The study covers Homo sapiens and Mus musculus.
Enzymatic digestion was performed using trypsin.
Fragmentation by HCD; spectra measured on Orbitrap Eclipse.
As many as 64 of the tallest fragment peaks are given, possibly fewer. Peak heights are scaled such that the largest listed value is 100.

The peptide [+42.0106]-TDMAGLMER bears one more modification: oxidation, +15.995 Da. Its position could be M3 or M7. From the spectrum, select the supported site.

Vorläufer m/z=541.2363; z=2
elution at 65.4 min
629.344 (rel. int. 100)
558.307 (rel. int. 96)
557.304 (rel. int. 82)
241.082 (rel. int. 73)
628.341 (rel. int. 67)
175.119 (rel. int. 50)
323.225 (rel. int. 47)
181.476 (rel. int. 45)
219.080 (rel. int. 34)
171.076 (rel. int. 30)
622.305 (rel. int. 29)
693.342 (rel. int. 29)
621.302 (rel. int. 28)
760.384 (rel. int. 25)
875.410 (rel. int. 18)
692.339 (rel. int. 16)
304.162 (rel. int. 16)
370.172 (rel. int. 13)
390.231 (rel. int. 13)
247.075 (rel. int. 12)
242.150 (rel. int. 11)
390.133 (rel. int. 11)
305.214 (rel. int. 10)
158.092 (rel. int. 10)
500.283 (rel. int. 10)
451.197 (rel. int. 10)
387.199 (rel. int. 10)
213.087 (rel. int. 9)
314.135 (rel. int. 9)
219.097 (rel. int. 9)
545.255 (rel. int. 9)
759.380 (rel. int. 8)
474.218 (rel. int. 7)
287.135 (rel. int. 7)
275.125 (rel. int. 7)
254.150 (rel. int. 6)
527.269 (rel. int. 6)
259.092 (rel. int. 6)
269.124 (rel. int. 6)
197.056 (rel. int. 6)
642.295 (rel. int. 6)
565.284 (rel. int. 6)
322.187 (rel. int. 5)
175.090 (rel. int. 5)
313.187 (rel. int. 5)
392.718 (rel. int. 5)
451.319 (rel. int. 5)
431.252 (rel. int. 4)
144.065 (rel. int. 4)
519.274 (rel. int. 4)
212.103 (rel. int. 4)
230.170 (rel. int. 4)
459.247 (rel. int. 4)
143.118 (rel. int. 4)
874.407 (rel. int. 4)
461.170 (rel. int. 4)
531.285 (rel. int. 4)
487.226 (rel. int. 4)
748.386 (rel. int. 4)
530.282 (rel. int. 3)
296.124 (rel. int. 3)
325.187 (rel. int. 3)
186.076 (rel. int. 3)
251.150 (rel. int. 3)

The modification is on M7: [+42.0106]-TDMAGLM[+15.9949]ER. Judged by b3 at 390.133, y5 at 621.302 and y6 at 692.339, the fit is to M7 and not to M3.

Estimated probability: 0.99
Ion assignments: b1 = 144.065; y1-NH3 = 158.092; y1 = 175.119; b2-H2O = 241.082; int. AGL = 242.150; b2 = 259.092; y2-NH3 = 287.135; y2 = 304.162; y3-CH4SO = 387.199; b3 = 390.133; y3 = 451.197; b4 = 461.170; y4-CH4SO = 500.283; y5-CH4SO = 557.304; y5 = 621.302; y6-CH4SO = 628.341; y6 = 692.339; y7-CH4SO = 759.380; y8-CH4SO = 874.407